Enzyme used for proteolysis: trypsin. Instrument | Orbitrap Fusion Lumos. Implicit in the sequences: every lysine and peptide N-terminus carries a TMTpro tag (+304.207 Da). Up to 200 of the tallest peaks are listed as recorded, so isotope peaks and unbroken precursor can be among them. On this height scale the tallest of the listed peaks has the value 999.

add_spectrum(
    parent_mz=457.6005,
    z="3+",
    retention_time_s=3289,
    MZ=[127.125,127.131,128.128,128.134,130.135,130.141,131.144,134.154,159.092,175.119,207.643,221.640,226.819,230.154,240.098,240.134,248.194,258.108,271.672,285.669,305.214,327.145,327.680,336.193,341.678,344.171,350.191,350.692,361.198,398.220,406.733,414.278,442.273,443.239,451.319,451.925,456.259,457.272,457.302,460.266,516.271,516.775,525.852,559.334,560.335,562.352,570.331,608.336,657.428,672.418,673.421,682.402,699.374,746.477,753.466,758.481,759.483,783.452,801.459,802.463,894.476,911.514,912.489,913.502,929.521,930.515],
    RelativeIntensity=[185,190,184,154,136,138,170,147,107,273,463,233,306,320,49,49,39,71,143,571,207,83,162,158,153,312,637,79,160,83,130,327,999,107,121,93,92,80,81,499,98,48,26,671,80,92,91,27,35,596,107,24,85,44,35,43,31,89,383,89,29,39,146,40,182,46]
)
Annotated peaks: y1 175.119 | y2 361.198 | y3 460.266 | y4 559.334 | y5 672.418 | y6 801.459 | y7 929.521 | b1 442.273 | b1²⁺ 221.640 | b2 570.331 | b2²⁺ 285.669 | b3 699.374 | b3²⁺ 350.191 | b4²⁺ 406.733 | y2-NH3 344.171 | y3-NH3 443.239 | y6-H2O 783.452 | y7-NH3 912.489 | b3-NH3²⁺ 341.678 | b4-NH3²⁺ 398.220 | a1 414.278 | precursor-NH3³⁺ 451.925 | internal QE-H2O 240.098 | internal QE 258.108 | immonium W 159.092 | cleaved tag 305.214 | tag reporter 127.125 | tag reporter 127.131 | tag reporter 128.128 | tag reporter 128.134 | tag reporter 130.135 | tag reporter 130.141 | tag reporter 131.144 | tag reporter 134.154 | b3²⁺+i 350.692 | y4+i 560.335 | y5+i 673.421 | y6+i 802.463
Candidates:
1) HQELVVWR [very strong]
Calculated mass: 1369.7791 Da | Share of listed intensity explained: 76% | Cleavages seen: 7 of 7 | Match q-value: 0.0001